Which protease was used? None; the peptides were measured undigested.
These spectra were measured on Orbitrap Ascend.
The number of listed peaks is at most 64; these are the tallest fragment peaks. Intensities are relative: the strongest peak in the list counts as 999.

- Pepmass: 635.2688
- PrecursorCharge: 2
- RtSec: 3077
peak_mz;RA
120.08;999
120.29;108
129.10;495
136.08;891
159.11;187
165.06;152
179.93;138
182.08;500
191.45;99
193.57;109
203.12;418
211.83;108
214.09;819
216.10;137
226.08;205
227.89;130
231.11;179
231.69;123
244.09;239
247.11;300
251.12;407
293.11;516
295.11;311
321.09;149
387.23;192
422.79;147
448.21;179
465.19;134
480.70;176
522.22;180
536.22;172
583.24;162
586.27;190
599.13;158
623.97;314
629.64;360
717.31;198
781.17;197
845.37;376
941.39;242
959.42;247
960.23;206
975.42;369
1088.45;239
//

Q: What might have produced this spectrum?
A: FM(ox)KYMQNEY
Estimated probability: 99%
Also possible: none close

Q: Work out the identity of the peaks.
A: imm F 120.08, imm Y 136.08, y2-H2O 293.11, y1 182.08, b6 845.37, y7 975.42, b2 295.11, b7 959.42, b8 1088.45, int(NE) 244.09, int(NE-H2O) 226.08, b5 717.31, b4 586.27, b2-CH4SO 231.11, b8-NH3 2+ 536.22, int(NE-CO) 216.10

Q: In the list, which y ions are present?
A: y1 and y7.

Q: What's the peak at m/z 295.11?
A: The ion b2 accounts for m/z 295.11: the first 2 residues (FM), charge 1+.